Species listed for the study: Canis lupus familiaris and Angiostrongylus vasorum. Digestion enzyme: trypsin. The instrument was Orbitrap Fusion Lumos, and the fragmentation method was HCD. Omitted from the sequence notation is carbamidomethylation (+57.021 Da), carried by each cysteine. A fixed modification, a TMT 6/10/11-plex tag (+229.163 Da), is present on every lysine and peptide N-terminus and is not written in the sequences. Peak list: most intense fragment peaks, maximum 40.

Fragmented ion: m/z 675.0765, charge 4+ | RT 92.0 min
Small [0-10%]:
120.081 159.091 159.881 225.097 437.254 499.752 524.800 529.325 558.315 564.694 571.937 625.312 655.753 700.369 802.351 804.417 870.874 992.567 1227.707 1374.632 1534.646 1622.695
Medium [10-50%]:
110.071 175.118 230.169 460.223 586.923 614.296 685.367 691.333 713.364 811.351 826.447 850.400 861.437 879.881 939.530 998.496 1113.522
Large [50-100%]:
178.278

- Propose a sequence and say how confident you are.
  {"DDPGVLIHSCNFDHGLCGWIR": 0.99}

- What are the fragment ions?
  110.071 (imm(H)) | 120.081 (imm(F)) | 159.091 (imm(W)) | 175.118 (y1) | 225.097 (internal HS) | 230.169 (whole tag) | 460.223 (b2) | 499.752 (y8^2) | 586.923 (y14^3) | 614.296 (b4) | 685.367 (a5) | 691.333 (y5) | 713.364 (b5) | 802.351 (y13-H2O^2) | 804.417 (y6) | 811.351 (y13^2) | 826.447 (b6) | 850.400 (b13^2) | 861.437 (y7) | 870.874 (y14-H2O^2) | 879.881 (y14^2) | 939.530 (b7) | 998.496 (y8) | 1113.522 (y9) | 1374.632 (y11)

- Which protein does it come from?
  Nephronectin (NPNT, A0A8C0PFG6, Canis lupus), residues 457 to 477; it is shared, with other genes numbering 3.

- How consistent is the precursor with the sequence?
  Calculated m/z: 675.0770; error: -0.8 ppm.

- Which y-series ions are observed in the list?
  y1, y5, y6, y7, y8, y9, y11, y13 and y14.